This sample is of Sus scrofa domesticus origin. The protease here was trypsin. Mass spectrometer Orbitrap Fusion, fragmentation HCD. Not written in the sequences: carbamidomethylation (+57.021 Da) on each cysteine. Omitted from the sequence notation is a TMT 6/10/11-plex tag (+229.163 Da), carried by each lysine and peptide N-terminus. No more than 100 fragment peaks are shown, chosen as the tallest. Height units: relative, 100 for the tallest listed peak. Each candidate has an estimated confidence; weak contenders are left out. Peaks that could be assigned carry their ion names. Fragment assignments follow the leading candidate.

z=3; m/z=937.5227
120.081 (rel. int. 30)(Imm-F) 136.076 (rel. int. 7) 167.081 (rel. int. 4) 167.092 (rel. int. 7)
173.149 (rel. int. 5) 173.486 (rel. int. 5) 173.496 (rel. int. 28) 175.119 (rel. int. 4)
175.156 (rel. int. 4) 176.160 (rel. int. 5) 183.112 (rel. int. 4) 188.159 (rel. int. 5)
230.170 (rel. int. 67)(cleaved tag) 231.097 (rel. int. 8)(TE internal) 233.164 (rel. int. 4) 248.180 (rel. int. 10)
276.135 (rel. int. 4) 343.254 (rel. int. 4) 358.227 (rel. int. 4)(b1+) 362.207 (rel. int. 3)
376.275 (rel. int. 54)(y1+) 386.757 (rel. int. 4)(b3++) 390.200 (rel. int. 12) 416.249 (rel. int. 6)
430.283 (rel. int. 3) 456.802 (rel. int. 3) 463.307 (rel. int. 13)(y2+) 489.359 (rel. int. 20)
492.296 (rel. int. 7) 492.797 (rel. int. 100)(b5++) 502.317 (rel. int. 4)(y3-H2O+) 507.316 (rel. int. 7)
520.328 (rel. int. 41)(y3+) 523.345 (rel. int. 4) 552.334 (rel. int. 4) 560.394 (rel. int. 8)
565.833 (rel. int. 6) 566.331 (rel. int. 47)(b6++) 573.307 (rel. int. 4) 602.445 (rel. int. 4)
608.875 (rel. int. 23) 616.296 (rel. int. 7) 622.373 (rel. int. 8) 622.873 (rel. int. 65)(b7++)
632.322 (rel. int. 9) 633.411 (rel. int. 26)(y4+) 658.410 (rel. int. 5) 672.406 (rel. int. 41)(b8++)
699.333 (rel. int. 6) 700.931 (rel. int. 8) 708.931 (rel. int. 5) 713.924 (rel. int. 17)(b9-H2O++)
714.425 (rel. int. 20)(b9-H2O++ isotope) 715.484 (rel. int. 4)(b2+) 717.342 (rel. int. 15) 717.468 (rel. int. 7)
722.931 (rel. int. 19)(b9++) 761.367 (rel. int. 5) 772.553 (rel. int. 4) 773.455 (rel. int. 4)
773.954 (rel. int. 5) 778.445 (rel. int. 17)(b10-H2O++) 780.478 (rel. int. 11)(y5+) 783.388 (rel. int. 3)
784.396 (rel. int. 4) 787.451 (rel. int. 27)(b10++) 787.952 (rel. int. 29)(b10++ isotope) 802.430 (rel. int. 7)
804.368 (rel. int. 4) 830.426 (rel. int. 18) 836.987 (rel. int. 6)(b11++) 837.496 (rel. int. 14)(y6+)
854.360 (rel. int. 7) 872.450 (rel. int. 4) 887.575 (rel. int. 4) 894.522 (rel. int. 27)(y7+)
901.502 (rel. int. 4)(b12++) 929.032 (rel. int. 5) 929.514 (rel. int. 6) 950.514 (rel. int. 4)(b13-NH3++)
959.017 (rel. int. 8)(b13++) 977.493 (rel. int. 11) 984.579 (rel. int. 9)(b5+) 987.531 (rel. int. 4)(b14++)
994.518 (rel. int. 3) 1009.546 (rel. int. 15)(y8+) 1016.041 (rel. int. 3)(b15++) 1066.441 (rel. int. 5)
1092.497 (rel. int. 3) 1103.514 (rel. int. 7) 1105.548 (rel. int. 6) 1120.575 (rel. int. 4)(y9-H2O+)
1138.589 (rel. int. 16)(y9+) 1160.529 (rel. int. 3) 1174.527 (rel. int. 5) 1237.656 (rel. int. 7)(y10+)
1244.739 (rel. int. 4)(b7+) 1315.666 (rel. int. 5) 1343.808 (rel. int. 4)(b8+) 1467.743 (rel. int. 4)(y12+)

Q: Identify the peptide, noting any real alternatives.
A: QKGPDFLVTEVEN(deam)GGFLGSK
Posterior probability: 0.99

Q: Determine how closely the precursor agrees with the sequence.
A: Theory gives m/z 937.5230; the error is then -0.3 ppm.

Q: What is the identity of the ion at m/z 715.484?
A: The identity of the m/z 715.484 peak is b2+: the first 2 residues (QK), charge 1+.